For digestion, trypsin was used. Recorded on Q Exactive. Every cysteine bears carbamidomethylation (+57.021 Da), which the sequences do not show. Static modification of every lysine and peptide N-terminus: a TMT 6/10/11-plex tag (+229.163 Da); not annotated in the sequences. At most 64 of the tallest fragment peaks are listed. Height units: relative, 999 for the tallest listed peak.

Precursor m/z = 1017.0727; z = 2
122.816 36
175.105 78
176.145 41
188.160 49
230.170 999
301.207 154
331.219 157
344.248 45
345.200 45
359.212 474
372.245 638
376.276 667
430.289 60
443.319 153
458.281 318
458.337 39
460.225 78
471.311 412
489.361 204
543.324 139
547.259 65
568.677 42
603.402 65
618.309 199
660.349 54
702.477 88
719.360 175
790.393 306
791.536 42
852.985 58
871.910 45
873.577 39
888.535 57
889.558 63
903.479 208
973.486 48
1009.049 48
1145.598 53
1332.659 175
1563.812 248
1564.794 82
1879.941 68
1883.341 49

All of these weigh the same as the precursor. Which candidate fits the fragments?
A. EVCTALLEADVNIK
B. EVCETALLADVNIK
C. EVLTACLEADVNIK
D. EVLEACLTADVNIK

Answer A: EVCTALLEADVNIK.

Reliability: 99%
What each peak is:
  230.170 tag ion
  331.219 a1
  359.212 b1
  376.276 y1
  430.289 a2
  458.281 b2
  489.361 y2
  603.402 y3
  618.309 b3
  702.477 y4
  719.360 b4
  790.393 b5
  888.535 y6
  903.479 b6
  1145.598 b8